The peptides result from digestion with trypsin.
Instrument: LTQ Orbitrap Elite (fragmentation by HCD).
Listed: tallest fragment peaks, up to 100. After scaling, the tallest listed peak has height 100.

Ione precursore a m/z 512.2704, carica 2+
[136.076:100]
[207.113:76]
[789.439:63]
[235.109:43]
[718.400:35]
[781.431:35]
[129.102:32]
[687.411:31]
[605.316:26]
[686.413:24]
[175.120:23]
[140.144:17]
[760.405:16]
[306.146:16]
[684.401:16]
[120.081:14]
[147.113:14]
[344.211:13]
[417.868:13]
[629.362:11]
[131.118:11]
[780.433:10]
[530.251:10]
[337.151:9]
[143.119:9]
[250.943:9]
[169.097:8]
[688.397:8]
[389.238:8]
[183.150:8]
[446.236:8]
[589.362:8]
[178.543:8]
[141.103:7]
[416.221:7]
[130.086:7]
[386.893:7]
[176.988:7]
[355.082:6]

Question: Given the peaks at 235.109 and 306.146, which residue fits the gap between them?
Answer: Taking the difference yields 71.037, in agreement with alanine (A), residue mass 71.037.

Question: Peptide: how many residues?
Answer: 9 amino acid residues.

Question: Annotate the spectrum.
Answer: 129.10 [y1-H2O] | 130.09 [y1-NH3] | 136.08 [Imm-Y] | 147.11 [y1] | 207.11 [a2] | 235.11 [b2] | 306.15 [b3] | 389.24 [y3] | 605.32 [y5] | 718.40 [y6] | 789.44 [y7]

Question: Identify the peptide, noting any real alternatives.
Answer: AYALSEQ[Deamidated]LK - 0.95

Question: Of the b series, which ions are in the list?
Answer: b2 and b3.

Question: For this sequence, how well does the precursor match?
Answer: The m/z should be 512.2715 in theory, so the error is -2.1 ppm.

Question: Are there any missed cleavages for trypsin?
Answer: Missed sites: 0.

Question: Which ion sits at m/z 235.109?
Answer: What appears at m/z 235.109 is b2, namely the first 2 residues (AY), charge 1+.